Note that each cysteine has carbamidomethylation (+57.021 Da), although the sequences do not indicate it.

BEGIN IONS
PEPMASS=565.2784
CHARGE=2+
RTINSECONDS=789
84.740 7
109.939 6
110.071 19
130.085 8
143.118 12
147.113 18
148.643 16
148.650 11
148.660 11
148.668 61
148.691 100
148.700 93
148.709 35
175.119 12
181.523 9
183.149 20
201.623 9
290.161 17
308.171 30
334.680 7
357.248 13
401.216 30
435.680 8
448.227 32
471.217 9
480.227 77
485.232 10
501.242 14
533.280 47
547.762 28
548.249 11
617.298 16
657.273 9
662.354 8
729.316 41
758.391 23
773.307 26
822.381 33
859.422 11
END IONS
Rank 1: GLHCTGM(ox)PIK
Estimated confidence: near certain
Modified residues: oxidation on M7
Chemical formula: C47H80N14O14S2
Calculated monoisotopic mass: 1128.5420 Da
Explained intensity: 38%
Bond coverage: 6 of 9
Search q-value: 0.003
Precursor neutral mass: 1128.542 Da
Residues the ladder does not order: G1-L2, T5-M7
Matched peaks: Imm-H (110.071); y1-17 (130.085); a2 (143.118); y1 (147.113); b3-18 (290.161); b3 (308.171); y3 (357.248); b8^2 (435.680); y8-64^2 (448.227); y8-18^2 (471.217); y8^2 (480.227); parent-64^2 (533.280); y6 (662.354); b7 (773.307); y7 (822.381)

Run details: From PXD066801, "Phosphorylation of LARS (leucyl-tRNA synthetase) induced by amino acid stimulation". The biological source of the sample is Homo sapiens. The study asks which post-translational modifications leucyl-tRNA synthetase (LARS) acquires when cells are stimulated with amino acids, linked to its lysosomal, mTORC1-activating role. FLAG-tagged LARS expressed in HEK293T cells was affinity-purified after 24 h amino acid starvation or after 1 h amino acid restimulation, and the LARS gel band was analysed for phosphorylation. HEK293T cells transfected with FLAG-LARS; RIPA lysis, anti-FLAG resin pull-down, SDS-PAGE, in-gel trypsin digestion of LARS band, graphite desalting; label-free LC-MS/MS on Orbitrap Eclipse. Sample conditions: strain: HEK293T; material: cells; genotype: overexpression of FLAG-tagged LARS; extract: anti-FLAG affinity purification, in-gel digest of LARS band. The sample was digested using trypsin. The instrument was Orbitrap Eclipse.